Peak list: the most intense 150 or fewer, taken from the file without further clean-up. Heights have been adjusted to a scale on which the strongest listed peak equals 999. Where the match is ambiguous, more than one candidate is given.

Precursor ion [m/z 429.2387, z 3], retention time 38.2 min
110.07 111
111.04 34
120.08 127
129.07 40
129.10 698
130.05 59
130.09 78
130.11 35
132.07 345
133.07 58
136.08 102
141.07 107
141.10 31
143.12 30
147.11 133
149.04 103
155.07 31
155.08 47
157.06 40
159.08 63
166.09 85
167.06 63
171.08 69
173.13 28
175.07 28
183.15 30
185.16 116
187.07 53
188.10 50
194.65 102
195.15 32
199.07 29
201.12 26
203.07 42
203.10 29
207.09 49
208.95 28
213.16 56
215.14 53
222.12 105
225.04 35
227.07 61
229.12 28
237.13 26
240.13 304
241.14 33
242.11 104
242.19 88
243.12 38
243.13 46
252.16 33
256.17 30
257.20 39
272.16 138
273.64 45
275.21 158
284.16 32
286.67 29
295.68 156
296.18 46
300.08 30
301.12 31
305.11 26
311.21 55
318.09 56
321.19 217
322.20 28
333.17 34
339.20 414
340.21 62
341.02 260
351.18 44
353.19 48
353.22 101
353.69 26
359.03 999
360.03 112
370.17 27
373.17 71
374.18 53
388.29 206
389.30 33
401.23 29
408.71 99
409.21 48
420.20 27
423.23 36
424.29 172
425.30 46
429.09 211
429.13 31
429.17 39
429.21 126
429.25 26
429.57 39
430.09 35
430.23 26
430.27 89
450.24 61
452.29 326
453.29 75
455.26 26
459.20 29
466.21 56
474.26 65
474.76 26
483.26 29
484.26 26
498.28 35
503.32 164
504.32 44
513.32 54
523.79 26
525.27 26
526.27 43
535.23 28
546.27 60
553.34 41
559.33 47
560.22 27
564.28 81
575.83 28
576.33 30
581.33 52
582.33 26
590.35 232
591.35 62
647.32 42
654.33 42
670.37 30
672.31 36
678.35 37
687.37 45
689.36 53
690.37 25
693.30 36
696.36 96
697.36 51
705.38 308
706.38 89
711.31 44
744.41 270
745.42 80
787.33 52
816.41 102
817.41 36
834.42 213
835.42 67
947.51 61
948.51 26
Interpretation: [Gln->pyro-Glu]-QKVLEDSDLKK
Certainty: confident
Modified residues: cyclisation to pyroglutamate on the N-terminus | Formula: C56H96N14O20 | Precursor mass error: +1.4 ppm | Cleavages seen: 9 of 10 | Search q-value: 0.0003 | Precursor neutral mass: 1284.694 Da | Order taken from the database: Q1-K2
Explained peaks: 129.10 (y_1-18) | 339.20 (b_3) | 452.29 (b_4) | 705.38 (y_6) | 240.13 (b_2) | 590.35 (y_5) | 321.19 (b_3-18) | 834.42 (y_7) | 388.29 (y_3) | 424.29 (a_4) | 503.32 (y_4) | 275.21 (y_2) | 295.68 (y_5^2) | 147.11 (y_1) | 222.12 (b_2-18) | 194.65 (y_3^2) | 816.41 (y_7-18) | 408.71 (y_7-18^2) | 696.36 (b_6) | 706.38 (y_6 13C) | 130.09 (y_1-17) | 453.29 (b_4 13C) | 835.42 (y_7 13C) | 474.26 (y_8^2) | 591.35 (y_5 13C) | 340.21 (b_3 13C) | 947.51 (y_8) | 318.09 (internal DSD) | 311.21 (a_3) | 581.33 (b_5) | 697.36 (b_6 13C) | 409.21 (y_7-18^2 13C) | 353.19 (y_6^2) | 425.30 (a_4 13C) | 296.18 (y_5^2 13C) | 687.37 (y_6-18) | 504.32 (y_4 13C) | 553.34 (a_5) | 257.20 (y_2-18) | 678.35 (b_6-18) | 423.23 (precursor-18^3) | 817.41 (y_7-18 13C) | 130.11 (y_1-18 13C) | 389.30 (y_3 13C) | 252.16 (y_4^2) | 241.14 (b_2 13C) | 195.15 (y_3^2 13C) | 300.08 (internal DSD-18) | 286.67 (y_5-18^2) | 322.20 (b_3-18 13C) | 523.79 (y_9^2) | 948.51 (y_8 13C) | 582.33 (b_5 13C) | 474.76 (y_8^2 13C) | 353.69 (y_6^2 13C)

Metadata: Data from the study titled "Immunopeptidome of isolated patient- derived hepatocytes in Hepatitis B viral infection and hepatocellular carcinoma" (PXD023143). The sample under study is from Homo sapiens. The sample: extract: HLA-I bound peptides (immunoprecipitation). The peptides were analyzed without enzymatic digestion. Fragmentation was carried out by HCD, with Orbitrap Fusion Lumos as the instrument.